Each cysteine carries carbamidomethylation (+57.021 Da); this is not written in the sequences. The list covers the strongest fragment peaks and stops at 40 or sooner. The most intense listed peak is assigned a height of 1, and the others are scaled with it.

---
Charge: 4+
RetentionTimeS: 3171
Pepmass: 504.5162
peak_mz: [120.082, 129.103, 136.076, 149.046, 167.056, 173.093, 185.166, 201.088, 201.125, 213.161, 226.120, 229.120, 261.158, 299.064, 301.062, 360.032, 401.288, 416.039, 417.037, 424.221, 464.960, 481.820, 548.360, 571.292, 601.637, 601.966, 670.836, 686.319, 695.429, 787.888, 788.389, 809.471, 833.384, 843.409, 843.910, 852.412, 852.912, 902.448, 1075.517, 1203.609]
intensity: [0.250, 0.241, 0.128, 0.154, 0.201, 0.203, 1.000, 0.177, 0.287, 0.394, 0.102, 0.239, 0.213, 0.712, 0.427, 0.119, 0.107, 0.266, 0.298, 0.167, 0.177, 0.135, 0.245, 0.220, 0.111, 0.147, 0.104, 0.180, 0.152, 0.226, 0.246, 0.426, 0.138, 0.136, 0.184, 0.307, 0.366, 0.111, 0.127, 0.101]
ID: VLVEFSHKELFDFYNK (0.99)
Elemental formula: C97H139N21O26
Calculated monoisotopic mass: 2014.0200 Da
Precursor mass error: +7.8 ppm
Matched intensity: 58%
Cleavages seen: 11 of 15
Neutral mass: 2014.036 Da
Order not fixed by the main ion series: V1-L2, F5-S6, E9-L10, N15-K16
Annotation:
a_2 185.166
b_2 213.161
y_13^2+i 852.912
y_13^2 852.412
VE-28 internal 201.125
imm(F) 120.082
y_12^2+i 788.389
y_1-18 129.103
VE internal 229.120
y_12^2 787.888
y_4 571.292
y_2 261.158
y_13-18^2+i 843.910
y_5 686.319
y_3 424.221
y_14^3+i 601.966
y_6 833.384
y_13-18^2 843.409
imm(Y) 136.076
y_8 1075.517
y_14^3 601.637
y_10^2 670.836
y_9 1203.609

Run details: Organism: Homo sapiens. Proteolysis was carried out with trypsin. Dissociation method: HCD.